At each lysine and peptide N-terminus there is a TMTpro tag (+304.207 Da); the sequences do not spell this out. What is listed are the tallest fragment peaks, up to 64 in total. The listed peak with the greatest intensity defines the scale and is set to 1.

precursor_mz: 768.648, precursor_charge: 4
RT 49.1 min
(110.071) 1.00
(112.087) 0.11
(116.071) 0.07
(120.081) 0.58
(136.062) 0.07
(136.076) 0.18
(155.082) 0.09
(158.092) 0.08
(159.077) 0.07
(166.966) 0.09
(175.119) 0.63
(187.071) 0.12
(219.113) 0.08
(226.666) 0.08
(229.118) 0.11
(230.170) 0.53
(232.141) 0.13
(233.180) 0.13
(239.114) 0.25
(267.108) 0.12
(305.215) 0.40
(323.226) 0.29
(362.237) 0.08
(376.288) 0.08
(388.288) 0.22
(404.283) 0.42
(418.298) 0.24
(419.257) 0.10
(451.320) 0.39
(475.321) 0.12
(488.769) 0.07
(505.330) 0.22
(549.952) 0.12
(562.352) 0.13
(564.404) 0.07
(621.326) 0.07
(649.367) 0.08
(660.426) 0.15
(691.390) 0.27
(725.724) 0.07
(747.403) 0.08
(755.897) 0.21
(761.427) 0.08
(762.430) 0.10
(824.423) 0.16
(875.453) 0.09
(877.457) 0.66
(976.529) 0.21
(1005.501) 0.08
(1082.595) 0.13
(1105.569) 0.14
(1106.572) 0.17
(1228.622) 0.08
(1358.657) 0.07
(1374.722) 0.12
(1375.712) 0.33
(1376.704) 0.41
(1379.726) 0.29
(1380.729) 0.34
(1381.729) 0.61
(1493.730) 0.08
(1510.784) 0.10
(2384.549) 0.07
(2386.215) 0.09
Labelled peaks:
110.07 H immonium
877.46 b6
175.12 y1
1381.73 y10
120.08 F immonium
404.28 b1
305.22 cleaved tag
691.39 b4
239.11 int(TH)
505.33 b2
976.53 b7
755.90 y11++
1106.57 b8 iso1
824.42 y12++
1105.57 b8
562.35 b3
1082.60 y7
549.95 y12+++
187.07 int(GE)
267.11 int(HE)
229.12 int(VE)
112.09 R-NH3 immonium
762.43 b5
1510.78 y11
158.09 y1-NH3
376.29 a1
219.11 int(FA)
159.08 int(TG)
Peptide call: VTGEADVEFATHEEAVAAMSKDR
Conf.: near certain, 99%
Modified residues: only the fixed ones
Theoretical neutral mass: 3070.5527 Da
Intensity explained: 57%
Protein: Heterogeneous nuclear ribonucleoprotein F (HNRNPF, P52597)
Location: 327-349
Taxon: Homo sapiens
Neutral mass: 3070.563 Da
Order not fixed by the main ion series: F9-T11, E14-V16, A17-D22

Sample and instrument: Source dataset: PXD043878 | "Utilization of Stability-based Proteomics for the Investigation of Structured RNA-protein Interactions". Organism(s): Homo sapiens. The sample: strain: LNCaP; material: nuclear lysate. Digest: trypsin. Which instrument and fragmentation? Orbitrap Exploris 480 and HCD.